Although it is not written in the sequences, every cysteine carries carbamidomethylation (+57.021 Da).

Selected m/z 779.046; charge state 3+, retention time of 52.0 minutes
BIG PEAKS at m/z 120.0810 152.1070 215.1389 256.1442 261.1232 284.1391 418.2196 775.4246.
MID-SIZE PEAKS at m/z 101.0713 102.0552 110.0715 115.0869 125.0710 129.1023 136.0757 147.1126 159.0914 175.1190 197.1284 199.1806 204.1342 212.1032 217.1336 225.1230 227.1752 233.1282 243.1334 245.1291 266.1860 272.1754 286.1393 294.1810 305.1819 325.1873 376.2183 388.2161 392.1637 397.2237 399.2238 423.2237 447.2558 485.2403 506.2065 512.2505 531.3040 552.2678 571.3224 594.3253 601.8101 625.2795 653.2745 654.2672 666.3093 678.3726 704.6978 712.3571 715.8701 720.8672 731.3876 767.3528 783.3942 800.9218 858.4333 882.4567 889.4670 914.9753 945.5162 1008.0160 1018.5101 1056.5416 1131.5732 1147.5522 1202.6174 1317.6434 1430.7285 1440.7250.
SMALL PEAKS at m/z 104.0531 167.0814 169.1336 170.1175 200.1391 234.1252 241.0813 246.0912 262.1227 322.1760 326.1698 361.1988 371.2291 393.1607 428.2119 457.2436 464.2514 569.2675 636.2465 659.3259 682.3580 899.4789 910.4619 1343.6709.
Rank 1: ELPYMNFPK(cr)EENPFLGWR (0.99)
Modifications: crotonylation on K9
Elemental formula: C111H155N25O29S
Explained intensity: 40%
Source protein: Phosphoenolpyruvate-protein phosphotransferase (ptsI, P08839)
Protein positions: 341-358
Neutral mass: 2334.116 Da
Explained peaks: 775.4246 (y6), 215.1389 (a2), 418.2196 (y3), 120.0810 (immonium F), 531.3040 (y4), 889.4670 (y7), 653.2745 (int(PYMNF)), 423.2237 (int(PK(cr)E)), 175.1190 (y1), 506.2065 (int(PYMN)), 1147.5522 (y9), 1018.5101 (y8), 136.0757 (immonium Y), 720.8672 (y11^2+), 678.3726 (y5), 102.0552 (a1), 1440.7250 (y11), 388.2161 (y6^2+), 552.2678 (int(PK(cr)EE)), 666.3093 (int(PK(cr)EEN)), 159.0914 (immonium W), 392.1637 (int(PYM)), 243.1334 (b2), 225.1230 (b2-H2O), 712.3571 (y11-NH3^2+), 485.2403 (b4-H2O), 1343.6709 (y10), 322.1760 (b3-H2O), 104.0531 (immonium M), 393.1607 (int(MNF)), 361.1988 (y2)

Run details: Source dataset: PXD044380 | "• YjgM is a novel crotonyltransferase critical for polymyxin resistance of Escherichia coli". Biological source: Escherichia coli. Whole-cell protein digested with trypsin; crotonyl-lysine peptides enriched with anti-crotonyl resin; nanoLC on a 15 cm C18 column with a 40 min gradient; NSI Q Exactive Plus MS/MS. Sample conditions: material: whole-cell protein; genotype: wild type; extract: crotonyl-lysine peptide enrichment. Proteolysis: trypsin. For these spectra the fragmentation method was HCD.